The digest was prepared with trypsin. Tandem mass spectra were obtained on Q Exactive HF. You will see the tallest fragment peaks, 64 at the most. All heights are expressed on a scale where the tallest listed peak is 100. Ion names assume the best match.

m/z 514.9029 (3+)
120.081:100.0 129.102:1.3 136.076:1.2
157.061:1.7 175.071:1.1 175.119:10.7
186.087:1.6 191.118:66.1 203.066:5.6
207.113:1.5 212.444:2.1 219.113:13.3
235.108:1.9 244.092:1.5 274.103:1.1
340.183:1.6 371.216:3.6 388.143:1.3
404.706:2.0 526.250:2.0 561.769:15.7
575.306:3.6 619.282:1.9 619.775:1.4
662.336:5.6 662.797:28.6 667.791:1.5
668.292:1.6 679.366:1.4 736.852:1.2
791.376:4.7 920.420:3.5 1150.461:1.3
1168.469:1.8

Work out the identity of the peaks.
120.08 is F immonium, 191.12 is a2, 662.80 is y12²⁺, 561.77 is y10²⁺, 219.11 is b2, 175.12 is y1, 203.07 is SD internal, 662.34 is y6-NH3, 791.38 is y7-NH3, 371.22 is y3-NH3, 575.31 is y5-NH3, 920.42 is y8-NH3, 404.71 is y7²⁺, 526.25 is y9²⁺, 235.11 is FS internal, 619.28 is y11²⁺, 340.18 is y6²⁺, 186.09 is AN internal, 244.09 is NE internal, 207.11 is FS-CO internal, 679.37 is y6, 388.14 is SDAN internal, 175.07 is SD-CO internal, 274.10 is SDA internal

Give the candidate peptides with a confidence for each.
AFSDANEESGFGRR
Confidence: 99%

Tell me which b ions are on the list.
b2.

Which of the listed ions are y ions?
y1, y6, y7, y9, y10, y11 and y12.